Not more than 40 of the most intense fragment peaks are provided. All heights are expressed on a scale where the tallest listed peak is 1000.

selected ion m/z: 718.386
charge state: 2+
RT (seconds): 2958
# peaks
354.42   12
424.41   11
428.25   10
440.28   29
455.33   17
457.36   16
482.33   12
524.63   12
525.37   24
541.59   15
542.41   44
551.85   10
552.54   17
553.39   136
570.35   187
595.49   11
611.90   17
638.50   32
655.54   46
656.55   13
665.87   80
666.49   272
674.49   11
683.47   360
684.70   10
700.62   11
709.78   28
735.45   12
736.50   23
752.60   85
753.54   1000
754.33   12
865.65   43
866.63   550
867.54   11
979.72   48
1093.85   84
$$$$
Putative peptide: AAAENIIPNSTGAAK[Label:13C(6)15N(2)]
Est. probability: 99%
Runners-up: none close
Molecular formula: C54[13C]6H102N16[15N]2O22 | Theoretical neutral mass: 1434.7558 Da | Intensity explained: 87% | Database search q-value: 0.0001 | Measured neutral mass: 1434.757 Da
Peak assignments:
  753.54 y8+
  866.63 y9+ +I
  979.72 y10+ +I
  1093.85 y11+ +N
  570.35 b6+
  683.47 b7+ +I
  525.37 y6-NH3+
  638.50 y7-H2O+
  736.50 y8-NH3+
  440.28 b5-NH3+
  553.39 b6-NH3+
  666.49 b7-NH3+
  655.54 a7+
  752.60 a8+
  867.54 y9+ iso1

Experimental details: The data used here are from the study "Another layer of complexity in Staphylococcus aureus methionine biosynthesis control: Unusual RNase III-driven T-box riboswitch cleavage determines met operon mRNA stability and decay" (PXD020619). This sample is of Staphylococcus aureus subsp. aureus str. Newman origin. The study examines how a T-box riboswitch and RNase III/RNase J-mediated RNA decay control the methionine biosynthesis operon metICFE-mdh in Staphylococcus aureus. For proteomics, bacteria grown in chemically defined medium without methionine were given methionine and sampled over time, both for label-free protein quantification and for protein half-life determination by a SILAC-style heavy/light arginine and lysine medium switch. The digesting enzyme was trypsin. Fragmentation type: CID. MS2 resolution: low (0.5 m/z tolerance).